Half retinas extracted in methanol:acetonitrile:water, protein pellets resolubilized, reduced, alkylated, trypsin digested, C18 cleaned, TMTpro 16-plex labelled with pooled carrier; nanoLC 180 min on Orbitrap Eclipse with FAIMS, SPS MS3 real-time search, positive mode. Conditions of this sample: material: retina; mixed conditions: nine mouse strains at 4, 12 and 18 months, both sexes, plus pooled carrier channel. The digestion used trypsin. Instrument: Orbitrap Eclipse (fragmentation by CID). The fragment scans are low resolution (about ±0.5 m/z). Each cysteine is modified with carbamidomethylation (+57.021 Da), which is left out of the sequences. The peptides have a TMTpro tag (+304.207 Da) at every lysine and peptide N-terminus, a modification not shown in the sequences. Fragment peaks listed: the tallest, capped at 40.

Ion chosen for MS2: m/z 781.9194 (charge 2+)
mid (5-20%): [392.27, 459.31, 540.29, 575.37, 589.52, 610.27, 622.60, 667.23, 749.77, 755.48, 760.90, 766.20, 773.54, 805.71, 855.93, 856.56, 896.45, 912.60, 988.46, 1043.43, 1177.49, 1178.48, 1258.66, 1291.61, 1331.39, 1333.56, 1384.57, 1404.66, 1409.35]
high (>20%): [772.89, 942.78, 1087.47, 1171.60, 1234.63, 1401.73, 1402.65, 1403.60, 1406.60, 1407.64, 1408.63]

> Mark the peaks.
1087.47 b7; 772.89 prec-H2O(2+); 1171.60 y10; 1234.63 b8; 988.46 b6; 1043.43 y9; 896.45 y8; 1291.61 b9; 667.23 b3; 575.37 y5; 459.31 y4-NH3; 392.27 b1

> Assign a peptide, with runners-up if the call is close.
SQFSYAVFGPR (99%)

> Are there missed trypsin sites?
No.

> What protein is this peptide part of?
Immunoglobulin superfamily member 8 (Igsf8, Q8R366), residues 82 to 92.

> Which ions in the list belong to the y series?
y5, y8, y9 and y10.